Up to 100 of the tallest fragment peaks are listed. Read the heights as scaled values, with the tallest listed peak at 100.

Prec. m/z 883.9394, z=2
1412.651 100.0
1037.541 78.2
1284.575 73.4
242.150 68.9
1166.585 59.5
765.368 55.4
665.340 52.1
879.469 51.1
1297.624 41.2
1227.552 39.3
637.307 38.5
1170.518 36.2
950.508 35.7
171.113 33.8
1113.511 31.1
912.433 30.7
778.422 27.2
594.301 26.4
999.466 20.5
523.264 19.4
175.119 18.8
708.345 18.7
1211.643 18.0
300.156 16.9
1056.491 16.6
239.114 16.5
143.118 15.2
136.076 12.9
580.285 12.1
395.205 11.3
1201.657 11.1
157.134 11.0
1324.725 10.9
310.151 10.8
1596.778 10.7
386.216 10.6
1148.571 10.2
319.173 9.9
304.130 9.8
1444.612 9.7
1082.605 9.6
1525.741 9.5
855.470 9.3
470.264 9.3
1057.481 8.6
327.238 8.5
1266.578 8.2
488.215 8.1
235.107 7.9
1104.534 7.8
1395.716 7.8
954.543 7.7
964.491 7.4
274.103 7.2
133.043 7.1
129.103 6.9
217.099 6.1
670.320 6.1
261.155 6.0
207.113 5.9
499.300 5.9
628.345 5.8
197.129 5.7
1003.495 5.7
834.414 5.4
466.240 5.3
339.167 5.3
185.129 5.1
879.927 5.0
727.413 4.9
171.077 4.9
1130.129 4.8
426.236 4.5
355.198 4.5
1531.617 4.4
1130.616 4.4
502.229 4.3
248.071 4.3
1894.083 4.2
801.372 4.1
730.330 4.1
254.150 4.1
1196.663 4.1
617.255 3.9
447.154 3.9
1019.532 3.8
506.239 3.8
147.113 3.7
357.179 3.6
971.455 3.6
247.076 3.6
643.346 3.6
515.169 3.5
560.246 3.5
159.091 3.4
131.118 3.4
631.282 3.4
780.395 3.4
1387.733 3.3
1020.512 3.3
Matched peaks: [(175.12, "y_1"), (395.21, "y_3"), (523.26, "y_4"), (594.30, "y_5"), (665.34, "y_6"), (778.42, "y_7"), (879.47, "y_8"), (950.51, "y_9"), (1037.54, "y_10"), (1166.59, "y_11"), (1297.62, "y_12"), (1412.65, "y_13"), (1525.74, "y_14"), (1596.78, "y_15"), (171.11, "b_2"), (242.15, "b_3"), (470.26, "b_5"), (506.24, "y_4-NH3"), (1019.53, "y_10-H2O"), (1020.51, "y_10-NH3"), (1148.57, "y_11-H2O"), (971.46, "b_10-H2O"), (143.12, "a_2"), (157.13, "internal-AI-CO"), (185.13, "internal-AI"), (247.08, "internal-DM"), (300.16, "internal-AID"), (136.08, "Imm-Y")]
Likeliest peptide: AVAIDMESATIAAQGYR
Conf.: almost certain, 99%
Error: -1.5 ppm | Bonds covered: 14 of 16 | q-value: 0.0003 | Organism: Enterobacter cloacae | Precursor neutral mass: 1765.864 Da | Order taken from the database: A1-V2, G15-Y16

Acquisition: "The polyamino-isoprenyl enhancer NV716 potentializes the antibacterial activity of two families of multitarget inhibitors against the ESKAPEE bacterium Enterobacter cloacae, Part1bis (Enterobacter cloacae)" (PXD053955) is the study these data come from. The material is from Enterobacter cloacae. Conditions of this sample: strain: ATCC 23355; material: cell lysate; extract: streptavidin enrichment of click-labelled proteins. Digestion: trypsin. The mass spectrometer was Q Exactive Plus. These are deconvoluted peaks, so an ion of higher charge, the precursor included, can appear at its 1+ m/z.